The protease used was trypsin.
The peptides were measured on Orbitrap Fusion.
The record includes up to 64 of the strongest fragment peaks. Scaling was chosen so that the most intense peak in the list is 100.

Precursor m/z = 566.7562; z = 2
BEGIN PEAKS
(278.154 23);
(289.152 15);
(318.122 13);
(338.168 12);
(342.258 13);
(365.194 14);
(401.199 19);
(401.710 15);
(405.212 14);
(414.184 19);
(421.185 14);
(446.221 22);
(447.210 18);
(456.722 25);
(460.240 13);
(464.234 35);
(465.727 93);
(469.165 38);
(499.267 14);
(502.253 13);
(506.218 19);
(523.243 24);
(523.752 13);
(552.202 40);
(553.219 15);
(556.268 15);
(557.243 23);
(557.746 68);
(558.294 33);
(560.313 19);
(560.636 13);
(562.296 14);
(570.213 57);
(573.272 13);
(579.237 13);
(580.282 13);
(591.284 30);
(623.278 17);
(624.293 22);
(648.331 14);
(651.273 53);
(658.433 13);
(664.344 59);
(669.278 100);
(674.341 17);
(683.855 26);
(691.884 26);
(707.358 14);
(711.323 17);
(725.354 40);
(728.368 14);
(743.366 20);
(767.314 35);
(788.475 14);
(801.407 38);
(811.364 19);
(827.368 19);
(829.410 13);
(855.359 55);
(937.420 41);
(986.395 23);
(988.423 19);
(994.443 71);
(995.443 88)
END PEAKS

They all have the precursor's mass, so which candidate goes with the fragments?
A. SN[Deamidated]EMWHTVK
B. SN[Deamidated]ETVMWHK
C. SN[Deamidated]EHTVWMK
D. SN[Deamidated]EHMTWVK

(C)

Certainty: 0.99
Annotation: y2+ 278.154 | y3-H2O+ 446.221 | y3-NH3+ 447.210 | y7-H2O++ 456.722 | y3+ 464.234 | y7++ 465.727 | b4+ 469.165 | y8++ 523.243 | b5-H2O+ 552.202 | precursor-H2O++ 557.746 | b5+ 570.213 | b6-H2O+ 651.273 | y5+ 664.344 | b6+ 669.278 | y6+ 801.407 | a7+ 827.368 | b7+ 855.359 | b8+ 986.395